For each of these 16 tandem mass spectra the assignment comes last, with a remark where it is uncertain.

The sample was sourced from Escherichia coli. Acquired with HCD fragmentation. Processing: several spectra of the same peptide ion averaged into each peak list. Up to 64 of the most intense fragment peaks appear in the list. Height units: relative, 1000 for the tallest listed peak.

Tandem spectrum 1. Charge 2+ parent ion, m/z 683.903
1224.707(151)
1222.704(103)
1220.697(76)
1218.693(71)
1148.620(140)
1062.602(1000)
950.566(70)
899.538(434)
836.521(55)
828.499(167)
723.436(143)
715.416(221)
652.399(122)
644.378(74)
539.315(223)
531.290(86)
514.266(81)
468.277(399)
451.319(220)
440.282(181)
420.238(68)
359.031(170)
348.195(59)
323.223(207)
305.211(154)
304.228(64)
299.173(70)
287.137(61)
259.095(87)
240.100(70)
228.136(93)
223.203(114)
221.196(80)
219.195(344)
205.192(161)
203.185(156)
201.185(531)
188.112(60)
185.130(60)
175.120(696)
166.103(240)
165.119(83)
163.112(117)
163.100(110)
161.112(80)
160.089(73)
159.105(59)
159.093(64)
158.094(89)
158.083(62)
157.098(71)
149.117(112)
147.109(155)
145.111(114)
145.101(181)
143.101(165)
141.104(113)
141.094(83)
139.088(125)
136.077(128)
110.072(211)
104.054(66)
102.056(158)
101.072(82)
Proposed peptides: {"[+304.2054]-YAIALNLER": 0.99}
Matched intensity: 36%
Peak annotations: y1+ = 175.120, y8+ = 899.538, b1+ = 468.277, b2+ = 539.315, y6+ = 715.416, a1+ = 440.282, y7+ = 828.499, Imm-E = 102.056, whole tag = 305.211, b4+ = 723.436, Imm-Y = 136.077, b3+ = 652.399, y1-NH3+ = 158.094, y4+ = 531.290, y4-NH3+ = 514.266, y5+ = 644.378, internal ALN = 299.173, b6+ = 950.566, y2-NH3+ = 287.137, b5+ = 836.521

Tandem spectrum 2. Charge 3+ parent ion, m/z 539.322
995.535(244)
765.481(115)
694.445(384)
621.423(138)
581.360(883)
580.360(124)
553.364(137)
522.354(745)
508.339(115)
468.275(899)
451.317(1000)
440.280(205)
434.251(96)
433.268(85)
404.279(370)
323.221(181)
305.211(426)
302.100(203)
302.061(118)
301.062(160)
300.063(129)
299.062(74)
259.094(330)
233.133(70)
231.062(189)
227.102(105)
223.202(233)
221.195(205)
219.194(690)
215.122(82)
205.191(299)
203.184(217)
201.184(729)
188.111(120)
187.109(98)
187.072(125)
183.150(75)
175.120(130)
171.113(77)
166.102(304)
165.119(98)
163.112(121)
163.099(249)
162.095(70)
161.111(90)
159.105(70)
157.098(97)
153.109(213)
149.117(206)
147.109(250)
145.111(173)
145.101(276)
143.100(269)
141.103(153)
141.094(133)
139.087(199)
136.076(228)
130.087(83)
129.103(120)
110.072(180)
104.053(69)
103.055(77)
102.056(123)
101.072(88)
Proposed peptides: {"[+304.2054]-YLLAN[+0.9840]DVAK[+304.2054]": 0.99}
Matched intensity: 39%
Peak annotations: y1+ = 451.317, b1+ = 468.275, b2+ = 581.360, y2+ = 522.354, whole tag = 305.211, b3+ = 694.445, b6+ = 995.535, Imm-Y = 136.076, a1+ = 440.280, internal AN[+0.9840]D = 302.100, y3+ = 621.423, a2+ = 553.364, b4+ = 765.481

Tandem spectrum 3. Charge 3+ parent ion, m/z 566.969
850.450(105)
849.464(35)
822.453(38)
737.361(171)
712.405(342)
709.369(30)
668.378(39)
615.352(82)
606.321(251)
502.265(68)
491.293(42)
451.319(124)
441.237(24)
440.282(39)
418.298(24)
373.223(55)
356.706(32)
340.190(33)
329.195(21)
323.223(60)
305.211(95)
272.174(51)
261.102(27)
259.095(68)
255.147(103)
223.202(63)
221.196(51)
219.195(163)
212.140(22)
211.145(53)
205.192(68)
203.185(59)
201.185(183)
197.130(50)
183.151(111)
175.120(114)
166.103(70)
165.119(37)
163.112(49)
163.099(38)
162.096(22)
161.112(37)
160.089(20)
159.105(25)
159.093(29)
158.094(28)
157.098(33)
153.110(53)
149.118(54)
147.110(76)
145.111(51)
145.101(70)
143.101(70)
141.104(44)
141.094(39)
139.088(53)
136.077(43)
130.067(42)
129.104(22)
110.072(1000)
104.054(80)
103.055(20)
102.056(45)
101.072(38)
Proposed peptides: {"[+304.2054]-WN[+0.9840]MLHPLETPR": 0.99}
Matched intensity: 59%
Peak annotations: Imm-H = 110.072, y6+ = 712.405, b2+ = 606.321, b3+ = 737.361, y1+ = 175.120, internal PL-CO = 183.151, b4+ = 850.450, y2-NH3+ = 255.147, whole tag = 305.211, y5+ = 615.352, Imm-M = 104.054, y4+ = 502.265, y3+ = 373.223, internal PL = 211.145, y2+ = 272.174, Imm-E = 102.056, b1+ = 491.293, a4+ = 822.453, y7+ = 849.464, internal PLE = 340.190, y6++ = 356.706, a3+ = 709.369, Imm-W = 159.093, y1-NH3+ = 158.094, internal PLET = 441.237

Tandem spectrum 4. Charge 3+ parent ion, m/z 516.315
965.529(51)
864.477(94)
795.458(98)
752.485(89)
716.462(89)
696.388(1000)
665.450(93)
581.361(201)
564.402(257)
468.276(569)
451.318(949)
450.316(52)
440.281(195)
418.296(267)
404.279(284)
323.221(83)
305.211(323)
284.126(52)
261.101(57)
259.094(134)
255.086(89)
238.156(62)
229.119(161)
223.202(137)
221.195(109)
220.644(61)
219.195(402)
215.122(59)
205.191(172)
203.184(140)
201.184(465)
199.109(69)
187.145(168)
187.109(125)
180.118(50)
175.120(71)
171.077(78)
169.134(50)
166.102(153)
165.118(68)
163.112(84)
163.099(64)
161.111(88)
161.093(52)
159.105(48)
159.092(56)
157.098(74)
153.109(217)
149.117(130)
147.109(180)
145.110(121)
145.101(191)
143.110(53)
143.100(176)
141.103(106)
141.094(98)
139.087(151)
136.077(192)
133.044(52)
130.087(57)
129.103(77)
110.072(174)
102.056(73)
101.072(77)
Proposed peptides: {"[+304.2054]-YLDVSTLK[+304.2054]": 0.99}
Matched intensity: 40%
Peak annotations: b3+ = 696.388, y1+ = 451.318, b1+ = 468.276, whole tag = 305.211, y2+ = 564.402, b2+ = 581.361, a1+ = 440.281, Imm-Y = 136.077, b4+ = 795.458, b5-H2O+ = 864.477, y3+ = 665.450, y4+ = 752.485, b6-H2O+ = 965.529

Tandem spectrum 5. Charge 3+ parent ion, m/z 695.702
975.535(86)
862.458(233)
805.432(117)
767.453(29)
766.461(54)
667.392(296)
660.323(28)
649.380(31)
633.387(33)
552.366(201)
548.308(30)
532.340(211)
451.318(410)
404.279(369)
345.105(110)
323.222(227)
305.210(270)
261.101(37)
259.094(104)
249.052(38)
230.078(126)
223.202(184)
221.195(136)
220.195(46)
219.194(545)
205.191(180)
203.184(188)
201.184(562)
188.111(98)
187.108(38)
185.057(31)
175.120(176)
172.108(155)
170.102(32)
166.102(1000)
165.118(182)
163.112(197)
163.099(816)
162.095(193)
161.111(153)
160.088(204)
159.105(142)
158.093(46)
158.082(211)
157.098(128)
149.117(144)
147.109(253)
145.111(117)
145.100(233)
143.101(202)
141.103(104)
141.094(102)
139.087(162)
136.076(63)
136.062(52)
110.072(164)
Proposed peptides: {"[+304.2054]-VQTGDGIN[+0.9840]NDVDTK[+304.2054]": 0.55, "[+304.2054]-VQTGDGINN[+0.9840]DVDTK[+304.2054]": 0.40}
Same sequence; the site is what is uncertain.
Peak annotations (top candidate): y1+ = 451.318, b1+ = 404.279, y3+ = 667.392, whole tag = 305.210, b6+ = 862.458, b2+ = 532.340, y2+ = 552.366, b5+ = 805.432, b7+ = 975.535, y4+ = 766.461, b3+ = 633.387, y3-H2O+ = 649.380, y4+ isotope = 767.453

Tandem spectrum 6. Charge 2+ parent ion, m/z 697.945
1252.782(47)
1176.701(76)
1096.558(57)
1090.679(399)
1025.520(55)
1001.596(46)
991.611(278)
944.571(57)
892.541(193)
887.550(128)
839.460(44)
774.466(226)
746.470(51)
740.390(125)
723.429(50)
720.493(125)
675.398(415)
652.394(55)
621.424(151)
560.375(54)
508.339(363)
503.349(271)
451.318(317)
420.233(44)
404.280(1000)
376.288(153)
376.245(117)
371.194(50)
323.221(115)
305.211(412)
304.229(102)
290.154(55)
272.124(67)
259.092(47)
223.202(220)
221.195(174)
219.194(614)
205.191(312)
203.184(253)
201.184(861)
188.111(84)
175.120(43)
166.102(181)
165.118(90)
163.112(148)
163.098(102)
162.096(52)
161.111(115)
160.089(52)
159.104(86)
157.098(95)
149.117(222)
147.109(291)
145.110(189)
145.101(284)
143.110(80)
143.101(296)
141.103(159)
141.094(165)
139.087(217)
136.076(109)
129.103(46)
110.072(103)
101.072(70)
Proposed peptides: {"[+304.2054]-VVGDVIGK[+304.2054]": 0.99}
Matched intensity: 38%
Peak annotations: b1+ = 404.280, b4+ = 675.398, whole tag = 305.211, y2+ = 508.339, y1+ = 451.318, y7+ = 991.611, b2+ = 503.349, b5+ = 774.466, y6+ = 892.541, a1+ = 376.288, y3+ = 621.424, b6+ = 887.550, y4+ = 720.493, internal VGD = 272.124, b7+ = 944.571, b3+ = 560.375, a5+ = 746.470, internal VGDV = 371.194

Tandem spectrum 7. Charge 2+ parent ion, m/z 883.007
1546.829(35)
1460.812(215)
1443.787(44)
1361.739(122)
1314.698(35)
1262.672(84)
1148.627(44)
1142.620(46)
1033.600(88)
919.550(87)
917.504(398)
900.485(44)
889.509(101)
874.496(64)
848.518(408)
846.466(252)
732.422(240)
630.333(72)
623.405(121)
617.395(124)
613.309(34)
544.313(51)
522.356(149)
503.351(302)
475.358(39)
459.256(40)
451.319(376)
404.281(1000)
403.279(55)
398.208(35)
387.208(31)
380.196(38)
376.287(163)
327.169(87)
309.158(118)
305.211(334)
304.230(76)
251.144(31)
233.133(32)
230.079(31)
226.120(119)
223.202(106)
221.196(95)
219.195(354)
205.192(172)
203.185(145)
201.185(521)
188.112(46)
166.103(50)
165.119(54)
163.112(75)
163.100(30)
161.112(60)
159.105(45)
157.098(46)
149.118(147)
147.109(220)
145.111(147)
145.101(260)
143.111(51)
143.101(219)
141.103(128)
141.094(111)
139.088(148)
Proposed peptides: {"[+304.2054]-VVNDNAPQTAK[+304.2054]": 0.99}
Matched intensity: 56%
Peak annotations: b1+ = 404.281, y5+ = 848.518, b6+ = 917.504, y1+ = 451.319, whole tag = 305.211, b2+ = 503.351, b5+ = 846.466, b4+ = 732.422, a1+ = 376.287, y2+ = 522.356, b3+ = 617.395, y10+ = 1361.739, y3+ = 623.405, internal PQ = 226.120, internal PQT-H2O = 309.158, a6+ = 889.509, y7+ = 1033.600, internal PQT = 327.169, y6+ = 919.550, y9+ = 1262.672, prec-NH3++ = 874.496, b8+ = 1142.620, b6-NH3+ = 900.485, y8+ = 1148.627, a2+ = 475.358, b10+ = 1314.698, internal APQT = 398.208, internal ND = 230.079

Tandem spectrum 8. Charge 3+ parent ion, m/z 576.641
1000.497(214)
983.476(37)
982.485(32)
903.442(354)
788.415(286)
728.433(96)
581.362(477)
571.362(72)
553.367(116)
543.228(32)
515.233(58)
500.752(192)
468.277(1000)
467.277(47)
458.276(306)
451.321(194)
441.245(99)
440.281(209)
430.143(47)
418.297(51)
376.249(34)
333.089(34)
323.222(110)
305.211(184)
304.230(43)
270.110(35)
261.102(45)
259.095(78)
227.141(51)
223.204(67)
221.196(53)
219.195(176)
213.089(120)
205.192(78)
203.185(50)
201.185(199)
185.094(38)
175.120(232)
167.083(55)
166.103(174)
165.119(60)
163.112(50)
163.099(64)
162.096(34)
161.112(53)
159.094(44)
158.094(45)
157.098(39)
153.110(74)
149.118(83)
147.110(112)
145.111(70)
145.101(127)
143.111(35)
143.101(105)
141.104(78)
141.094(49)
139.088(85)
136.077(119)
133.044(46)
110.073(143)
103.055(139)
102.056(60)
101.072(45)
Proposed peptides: {"[+304.2054]-YIFPN[+0.9840]GC[+57.0215]LPSVR": 0.99}
Matched intensity: 60%
Peak annotations: b1+ = 468.277, b2+ = 581.362, y8+ = 903.442, y4+ = 458.276, y7+ = 788.415, y1+ = 175.120, y9+ = 1000.497, a1+ = 440.281, y9++ = 500.752, whole tag = 305.211, internal PN[+0.9840] = 213.089, Imm-Y = 136.077, a2+ = 553.367, y4-NH3+ = 441.245, b3+ = 728.433, y5+ = 571.362, internal PS-H2O = 167.083, internal PN[+0.9840]GC[+57.0215] = 430.143, Imm-C(cam) = 133.044, y1-NH3+ = 158.094, internal PS-CO = 157.098, internal PS = 185.094, y9-NH3+ = 983.476, internal PN[+0.9840]G = 270.110, internal N[+0.9840]GC[+57.0215] = 333.089, internal PN[+0.9840]GC[+57.0215]L = 543.228, y9-H2O+ = 982.485

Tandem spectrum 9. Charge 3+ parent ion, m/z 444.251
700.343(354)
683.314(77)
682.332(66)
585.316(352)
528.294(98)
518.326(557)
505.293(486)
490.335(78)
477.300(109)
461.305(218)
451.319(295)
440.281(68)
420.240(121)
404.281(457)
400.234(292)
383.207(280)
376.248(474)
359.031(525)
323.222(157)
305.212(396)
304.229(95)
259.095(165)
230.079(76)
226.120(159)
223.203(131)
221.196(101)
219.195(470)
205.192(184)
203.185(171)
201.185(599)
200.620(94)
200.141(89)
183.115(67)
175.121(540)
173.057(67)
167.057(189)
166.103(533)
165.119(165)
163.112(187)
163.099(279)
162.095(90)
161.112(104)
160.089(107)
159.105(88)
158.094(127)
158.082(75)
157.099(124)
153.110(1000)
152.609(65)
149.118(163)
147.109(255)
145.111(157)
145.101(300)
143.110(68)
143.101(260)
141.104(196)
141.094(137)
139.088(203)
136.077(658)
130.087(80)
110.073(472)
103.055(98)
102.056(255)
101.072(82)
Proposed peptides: {"[+304.2054]-VNIN[+0.9840]GGAPQR": 0.99}
Matched intensity: 27%
Peak annotations: b2+ = 518.326, y1+ = 175.121, b1+ = 404.281, whole tag = 305.212, y7+ = 700.343, y6+ = 585.316, y3+ = 400.234, y3-NH3+ = 383.207, internal GAP = 226.120, y1-NH3+ = 158.094, y5+ = 528.294, y3++ = 200.620, Imm-Q = 101.072, a2+ = 490.335, y7-NH3+ = 683.314, internal N[+0.9840]GG = 230.079

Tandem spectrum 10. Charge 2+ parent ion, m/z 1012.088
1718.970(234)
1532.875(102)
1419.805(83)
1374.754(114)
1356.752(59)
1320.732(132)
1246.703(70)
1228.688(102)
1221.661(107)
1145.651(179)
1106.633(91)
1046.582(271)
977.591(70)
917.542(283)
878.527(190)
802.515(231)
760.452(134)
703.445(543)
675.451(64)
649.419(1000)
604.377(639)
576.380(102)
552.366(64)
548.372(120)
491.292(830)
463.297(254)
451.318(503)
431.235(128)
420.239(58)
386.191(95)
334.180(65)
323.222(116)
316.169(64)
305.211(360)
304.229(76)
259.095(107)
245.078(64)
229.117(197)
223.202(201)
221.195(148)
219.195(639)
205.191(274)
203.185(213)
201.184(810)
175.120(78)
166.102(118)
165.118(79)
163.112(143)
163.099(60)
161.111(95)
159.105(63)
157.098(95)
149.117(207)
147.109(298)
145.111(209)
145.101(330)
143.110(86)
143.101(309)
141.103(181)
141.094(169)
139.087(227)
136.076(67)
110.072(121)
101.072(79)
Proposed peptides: {"[+304.2054]-WLVVDEVTQPTK[+304.2054]": 0.99}
Matched intensity: 52%
Peak annotations: y3+ = 649.419, b1+ = 491.292, b2+ = 604.377, b3+ = 703.445, y1+ = 451.318, whole tag = 305.211, b5+ = 917.542, b6+ = 1046.582, a1+ = 463.297, b4+ = 802.515, internal EV = 229.117, y5+ = 878.527, b7+ = 1145.651, y4-NH3+ = 760.452, y9+ = 1320.732, b9+ = 1374.754, y8+ = 1221.661, b8-H2O+ = 1228.688, y11+ = 1532.875, a2+ = 576.380, y7+ = 1106.633, y10+ = 1419.805, Imm-Q = 101.072, y6+ = 977.591, b8+ = 1246.703, a3+ = 675.451, internal DE = 245.078, y2+ = 552.366, b9-H2O+ = 1356.752

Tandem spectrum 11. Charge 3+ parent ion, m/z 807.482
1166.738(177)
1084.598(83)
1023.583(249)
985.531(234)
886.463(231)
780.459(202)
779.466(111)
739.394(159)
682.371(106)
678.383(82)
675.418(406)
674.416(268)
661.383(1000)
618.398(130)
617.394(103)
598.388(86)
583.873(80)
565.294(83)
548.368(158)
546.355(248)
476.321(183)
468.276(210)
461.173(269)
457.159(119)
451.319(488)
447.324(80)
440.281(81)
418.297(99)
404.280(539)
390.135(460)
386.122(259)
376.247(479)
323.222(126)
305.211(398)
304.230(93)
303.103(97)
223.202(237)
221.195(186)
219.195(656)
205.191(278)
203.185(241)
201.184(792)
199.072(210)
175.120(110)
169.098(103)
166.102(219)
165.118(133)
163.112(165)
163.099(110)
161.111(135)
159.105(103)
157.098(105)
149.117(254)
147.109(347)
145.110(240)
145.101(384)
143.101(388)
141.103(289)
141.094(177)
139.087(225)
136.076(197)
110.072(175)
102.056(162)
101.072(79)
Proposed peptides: {"[+304.2054]-YVDGFVVAVPADK[+304.2054]K[+304.2054]": 0.90}
Matched intensity: 16%
Peak annotations: y1+ = 451.319, whole tag = 305.211, b6+ = 985.531, b5+ = 886.463, b1+ = 468.276, Imm-Y = 136.076, y5+ = 1166.738, b4+ = 739.394, b3+ = 682.371, b7+ = 1084.598, a1+ = 440.281, y5++ = 583.873

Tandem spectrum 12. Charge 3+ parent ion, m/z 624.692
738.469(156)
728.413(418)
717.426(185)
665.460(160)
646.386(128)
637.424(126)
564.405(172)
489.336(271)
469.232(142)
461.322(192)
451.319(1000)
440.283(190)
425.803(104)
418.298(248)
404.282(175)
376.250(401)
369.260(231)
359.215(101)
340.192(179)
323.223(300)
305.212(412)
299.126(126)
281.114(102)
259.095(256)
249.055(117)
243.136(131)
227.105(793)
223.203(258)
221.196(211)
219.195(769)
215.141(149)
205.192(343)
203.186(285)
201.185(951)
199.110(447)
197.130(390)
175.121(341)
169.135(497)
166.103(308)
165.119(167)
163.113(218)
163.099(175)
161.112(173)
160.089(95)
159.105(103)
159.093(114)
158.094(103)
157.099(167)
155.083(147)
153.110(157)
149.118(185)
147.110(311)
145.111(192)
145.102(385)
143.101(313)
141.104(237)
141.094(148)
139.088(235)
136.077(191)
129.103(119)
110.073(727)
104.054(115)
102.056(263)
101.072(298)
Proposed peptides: {"[+304.2054]-VQNALQSVPGVTQAR": 0.90}
Matched intensity: 12%
Peak annotations: y7+ = 728.413, whole tag = 305.212, y1+ = 175.121, Imm-Q = 101.072, b4+ = 717.426, b1+ = 404.282, b3+ = 646.386, y1-NH3+ = 158.094

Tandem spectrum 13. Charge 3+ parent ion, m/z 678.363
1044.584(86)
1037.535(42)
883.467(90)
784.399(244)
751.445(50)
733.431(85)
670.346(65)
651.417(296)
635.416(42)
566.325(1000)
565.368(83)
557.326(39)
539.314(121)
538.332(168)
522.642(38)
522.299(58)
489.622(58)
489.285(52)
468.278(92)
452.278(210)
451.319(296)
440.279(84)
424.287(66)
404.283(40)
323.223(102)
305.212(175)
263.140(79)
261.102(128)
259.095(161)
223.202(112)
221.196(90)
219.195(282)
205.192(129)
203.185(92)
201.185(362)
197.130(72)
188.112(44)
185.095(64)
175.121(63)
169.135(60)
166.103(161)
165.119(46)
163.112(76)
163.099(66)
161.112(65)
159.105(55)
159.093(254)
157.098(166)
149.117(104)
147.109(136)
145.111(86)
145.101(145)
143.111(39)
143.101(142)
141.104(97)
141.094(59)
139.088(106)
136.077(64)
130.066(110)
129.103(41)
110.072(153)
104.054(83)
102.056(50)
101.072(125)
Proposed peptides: {"[+304.2054]-YAMNVLGNDWNK[+304.2054]": 0.99}
Matched intensity: 22%
Peak annotations: y1+ = 451.319, Imm-W = 159.093, b4+ = 784.399, whole tag = 305.212, b2+ = 539.314, b1+ = 468.278, b5+ = 883.467, y3-H2O+ = 733.431, a1+ = 440.279, y2+ = 565.368, Imm-M = 104.054, Imm-Y = 136.077, y3+ = 751.445, y6+ = 1037.535

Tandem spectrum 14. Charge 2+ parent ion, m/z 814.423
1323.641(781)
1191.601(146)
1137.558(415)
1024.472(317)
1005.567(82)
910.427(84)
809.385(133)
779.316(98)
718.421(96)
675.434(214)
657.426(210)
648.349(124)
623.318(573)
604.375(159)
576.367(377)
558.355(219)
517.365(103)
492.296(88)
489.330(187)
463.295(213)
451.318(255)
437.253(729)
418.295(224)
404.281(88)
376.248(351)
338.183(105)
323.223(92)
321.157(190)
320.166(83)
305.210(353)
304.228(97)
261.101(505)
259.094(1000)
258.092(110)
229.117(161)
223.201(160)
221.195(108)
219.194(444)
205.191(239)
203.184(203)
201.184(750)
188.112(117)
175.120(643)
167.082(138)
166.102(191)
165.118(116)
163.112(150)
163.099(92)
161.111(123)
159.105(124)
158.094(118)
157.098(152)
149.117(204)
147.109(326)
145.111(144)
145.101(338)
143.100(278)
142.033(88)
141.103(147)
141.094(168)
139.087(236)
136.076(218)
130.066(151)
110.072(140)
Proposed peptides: {"[+304.2054]-WINTADADVYR": 0.99}
Matched intensity: 29%
Peak annotations: y3+ = 437.253, y1+ = 175.120, y5+ = 623.318, y10+ = 1137.558, whole tag = 305.210, y9+ = 1024.472, Imm-Y = 136.076, a1+ = 463.295, y2-NH3+ = 321.157, b2+ = 604.375, b8+ = 1191.601, y7+ = 809.385, y1-NH3+ = 158.094, y2+ = 338.183, b3+ = 718.421, y8+ = 910.427

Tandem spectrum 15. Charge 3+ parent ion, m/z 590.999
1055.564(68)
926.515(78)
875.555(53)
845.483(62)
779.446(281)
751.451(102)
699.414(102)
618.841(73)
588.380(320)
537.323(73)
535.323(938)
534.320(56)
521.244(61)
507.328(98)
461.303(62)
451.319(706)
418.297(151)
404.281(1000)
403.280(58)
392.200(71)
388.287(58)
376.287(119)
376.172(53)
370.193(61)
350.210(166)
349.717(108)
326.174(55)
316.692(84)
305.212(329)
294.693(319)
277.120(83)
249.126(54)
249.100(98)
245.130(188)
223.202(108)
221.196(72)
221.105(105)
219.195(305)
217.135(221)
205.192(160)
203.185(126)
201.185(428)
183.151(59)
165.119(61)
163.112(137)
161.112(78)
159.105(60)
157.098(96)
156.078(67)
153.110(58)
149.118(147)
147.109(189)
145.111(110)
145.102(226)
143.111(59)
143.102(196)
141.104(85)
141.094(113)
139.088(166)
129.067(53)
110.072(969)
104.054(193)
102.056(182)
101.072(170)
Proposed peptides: {"[+304.2054]-VMPFFEQHK[+304.2054]": 0.99}
Matched intensity: 63%
Peak annotations: b1+ = 404.281, Imm-H = 110.072, b2+ = 535.323, y1+ = 451.319, whole tag = 305.212, y2+ = 588.380, y2++ = 294.693, b4+ = 779.446, internal PF-CO = 217.135, Imm-M = 104.054, internal PF = 245.130, Imm-E = 102.056, Imm-Q = 101.072, y3-NH3++ = 350.210, a1+ = 376.287, a4+ = 751.451, y3-NH3+ = 699.414, a2+ = 507.328, internal FE = 277.120, b5+ = 926.515, y7++ = 618.841, internal PFF = 392.200, b6+ = 1055.564, y4+ = 845.483, internal PFFE = 521.244, internal FE-CO = 249.126, internal MPF = 376.172

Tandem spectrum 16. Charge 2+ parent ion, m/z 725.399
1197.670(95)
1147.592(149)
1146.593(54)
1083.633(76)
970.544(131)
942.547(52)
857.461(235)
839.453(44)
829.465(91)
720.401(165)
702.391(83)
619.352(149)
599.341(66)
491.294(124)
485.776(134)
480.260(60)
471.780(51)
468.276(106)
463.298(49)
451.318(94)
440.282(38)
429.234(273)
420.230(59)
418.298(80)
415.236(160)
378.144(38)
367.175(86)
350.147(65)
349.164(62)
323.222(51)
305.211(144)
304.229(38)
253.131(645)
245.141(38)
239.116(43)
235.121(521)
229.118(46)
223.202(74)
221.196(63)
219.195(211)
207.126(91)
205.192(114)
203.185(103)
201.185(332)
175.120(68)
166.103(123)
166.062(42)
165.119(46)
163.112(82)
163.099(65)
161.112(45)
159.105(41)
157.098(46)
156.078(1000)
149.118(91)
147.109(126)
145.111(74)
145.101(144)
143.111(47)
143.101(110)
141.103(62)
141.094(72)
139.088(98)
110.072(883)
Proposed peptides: {"[+304.2054]-WQTHLINPH": 0.99}
Matched intensity: 62%
Peak annotations: y1+ = 156.078, Imm-H = 110.072, y2+ = 253.131, y2-H2O+ = 235.121, b4++ = 429.234, b4+ = 857.461, b3+ = 720.401, b2+ = 619.352, whole tag = 305.211, b5++ = 485.776, b5+ = 970.544, b1+ = 491.294, b7+ = 1197.670, a4+ = 829.465, y3+ = 367.175, b3-H2O+ = 702.391, b6+ = 1083.633, b7++ = 599.341, y3-NH3+ = 350.147, y3-H2O+ = 349.164, y4+ = 480.260, b4-H2O++ = 420.230, a5+ = 942.547, a1+ = 463.298, b4-H2O+ = 839.453, internal TH = 239.116